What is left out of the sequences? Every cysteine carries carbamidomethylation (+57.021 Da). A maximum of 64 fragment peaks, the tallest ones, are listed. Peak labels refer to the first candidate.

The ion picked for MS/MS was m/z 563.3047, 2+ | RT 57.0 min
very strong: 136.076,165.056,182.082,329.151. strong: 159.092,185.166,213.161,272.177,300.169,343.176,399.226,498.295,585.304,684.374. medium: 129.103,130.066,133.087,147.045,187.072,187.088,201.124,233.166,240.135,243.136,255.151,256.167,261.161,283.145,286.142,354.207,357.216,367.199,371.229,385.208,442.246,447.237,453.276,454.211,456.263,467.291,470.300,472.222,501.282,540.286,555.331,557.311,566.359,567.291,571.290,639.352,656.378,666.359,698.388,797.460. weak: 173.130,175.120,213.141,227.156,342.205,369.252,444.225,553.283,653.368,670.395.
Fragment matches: Imm-Y (136.076), Imm-W (159.092), y1 (182.082), a2 (185.166), int EG (187.072), b2 (213.161), int IF-CO (233.166), int LE (243.136), int IF (261.161), int EGV (286.142), y2 (329.151), b3 (342.205), int GVW (343.176), a4 (371.229), b4 (399.226), int GVWI (456.263), a5 (470.300), int EGVW (472.222), b5 (498.295), a6 (656.378), b6-H2O (666.359), b6 (684.374), b7 (797.460)
Peptide matches: {"VLEGVWIFY": 0.99}
Modified residues: none | Molecular formula: C58H80N10O13 | Precursor mass error: +3.7 ppm | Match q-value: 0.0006 | Measured neutral mass: 1124.595 Da | Stretches of unproven order: V1-L2

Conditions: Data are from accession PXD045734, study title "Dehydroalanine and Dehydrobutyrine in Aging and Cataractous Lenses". The sample was sourced from Homo sapiens. Conditions of this sample: material: lens fiber cells; extract: urea-insoluble fraction; lens region: inner nucleus. Enzyme: trypsin. MS2 spectra: HCD, acquired on Q Exactive.